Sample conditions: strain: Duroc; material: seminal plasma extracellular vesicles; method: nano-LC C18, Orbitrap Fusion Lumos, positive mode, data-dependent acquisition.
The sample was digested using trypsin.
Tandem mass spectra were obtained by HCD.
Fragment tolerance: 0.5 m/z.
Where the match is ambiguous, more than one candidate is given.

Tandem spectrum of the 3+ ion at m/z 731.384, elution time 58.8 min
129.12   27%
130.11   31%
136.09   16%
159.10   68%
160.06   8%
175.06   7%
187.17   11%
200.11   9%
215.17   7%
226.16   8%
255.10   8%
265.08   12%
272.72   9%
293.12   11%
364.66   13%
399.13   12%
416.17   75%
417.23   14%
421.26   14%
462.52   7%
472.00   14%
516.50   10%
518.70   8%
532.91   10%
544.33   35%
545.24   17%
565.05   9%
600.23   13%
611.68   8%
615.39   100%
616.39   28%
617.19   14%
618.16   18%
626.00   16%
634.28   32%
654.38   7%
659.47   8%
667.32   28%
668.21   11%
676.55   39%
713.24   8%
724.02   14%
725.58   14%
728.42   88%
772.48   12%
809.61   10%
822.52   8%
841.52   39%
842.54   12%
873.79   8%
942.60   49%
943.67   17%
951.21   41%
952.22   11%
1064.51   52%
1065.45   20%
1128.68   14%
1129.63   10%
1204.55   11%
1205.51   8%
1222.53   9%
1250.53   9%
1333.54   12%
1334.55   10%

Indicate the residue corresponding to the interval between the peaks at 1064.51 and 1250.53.
The residue mass of tryptophan (W) is 186.08, which matches the gap of 186.02.

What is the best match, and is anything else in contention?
{"YEGPKTDC[+57.0215]IWTILAKPGSR": "highly likely"}

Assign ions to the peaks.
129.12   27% ?
130.11   31% ?
136.09   16% imm Y
159.10   68% imm W
160.06   8% ?
175.06   7% y1
187.17   11% ?
200.11   9% ?
215.17   7% ?
226.16   8% ?
255.10   8% ?
265.08   12% a2
272.72   9% y5^2
293.12   11% b2
364.66   13% y7^2
399.13   12% y4-NH3
416.17   75% y4
417.23   14% y4 isotope
421.26   14% y8^2
462.52   7% ?
472.00   14% y9^2
516.50   10% ?
518.70   8% ?
532.91   10% b9^2
544.33   35% y5
545.24   17% y5 isotope
565.05   9% y10^2
600.23   13% ?
611.68   8% ?
615.39   100% y6
616.39   28% y6 isotope
617.19   14% ?
618.16   18% ?
626.00   16% b10^2
634.28   32% y17^3
654.38   7% ?
659.47   8% b6-NH3
667.32   28% ?
668.21   11% ?
676.55   39% b11^2
713.24   8% ?
724.02   14% b12-H2O^2
725.58   14% precursor-H2O^3
728.42   88% y7
772.48   12% ?
809.61   10% y14^2
822.52   8% ?
841.52   39% y8
842.54   12% y8 isotope
873.79   8% y15^2
942.60   49% y9
943.67   17% y9 isotope
951.21   41% ?
952.22   11% ?
1064.51   52% b9
1065.45   20% b9 isotope
1128.68   14% y10
1129.63   10% y10 isotope
1204.55   11% ?
1205.51   8% ?
1222.53   9% ?
1250.53   9% b10
1333.54   12% ?
1334.55   10% ?

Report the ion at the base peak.
m/z: 615.39 | Ion: y6 | Description: the last 6 residues (AKPGSR), charge 1+